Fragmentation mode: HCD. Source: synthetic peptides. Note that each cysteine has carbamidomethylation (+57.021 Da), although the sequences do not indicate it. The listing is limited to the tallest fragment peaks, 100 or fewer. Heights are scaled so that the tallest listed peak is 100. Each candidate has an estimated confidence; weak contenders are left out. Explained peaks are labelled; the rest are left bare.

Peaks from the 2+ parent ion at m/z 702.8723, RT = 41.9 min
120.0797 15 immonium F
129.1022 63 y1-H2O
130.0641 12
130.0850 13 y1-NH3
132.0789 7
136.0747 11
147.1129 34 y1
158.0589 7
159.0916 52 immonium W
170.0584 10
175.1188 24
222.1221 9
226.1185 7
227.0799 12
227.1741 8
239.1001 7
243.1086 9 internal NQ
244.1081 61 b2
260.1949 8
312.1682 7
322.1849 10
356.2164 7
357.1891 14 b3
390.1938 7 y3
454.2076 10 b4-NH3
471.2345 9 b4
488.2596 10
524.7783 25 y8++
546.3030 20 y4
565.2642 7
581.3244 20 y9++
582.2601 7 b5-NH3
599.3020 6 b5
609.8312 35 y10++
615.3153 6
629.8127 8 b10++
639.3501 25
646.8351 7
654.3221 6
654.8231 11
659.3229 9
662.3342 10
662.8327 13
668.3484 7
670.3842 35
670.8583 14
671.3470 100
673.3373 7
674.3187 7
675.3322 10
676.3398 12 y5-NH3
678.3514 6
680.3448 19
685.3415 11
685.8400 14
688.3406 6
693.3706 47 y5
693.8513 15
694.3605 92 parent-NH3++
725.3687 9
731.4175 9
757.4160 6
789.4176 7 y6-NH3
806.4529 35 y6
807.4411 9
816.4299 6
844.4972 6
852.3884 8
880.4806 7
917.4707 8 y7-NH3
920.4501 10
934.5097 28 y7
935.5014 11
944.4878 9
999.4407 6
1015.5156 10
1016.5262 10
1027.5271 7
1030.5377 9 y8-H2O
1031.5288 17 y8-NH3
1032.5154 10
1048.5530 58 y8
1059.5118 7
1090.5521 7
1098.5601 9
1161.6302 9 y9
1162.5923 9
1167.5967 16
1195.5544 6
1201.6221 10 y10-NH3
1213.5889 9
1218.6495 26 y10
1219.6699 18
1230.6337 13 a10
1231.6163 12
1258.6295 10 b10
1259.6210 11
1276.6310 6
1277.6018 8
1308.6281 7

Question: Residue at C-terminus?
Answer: The residue is lysine (K).

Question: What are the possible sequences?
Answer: WGINQLFRNEK
P(correct): 99%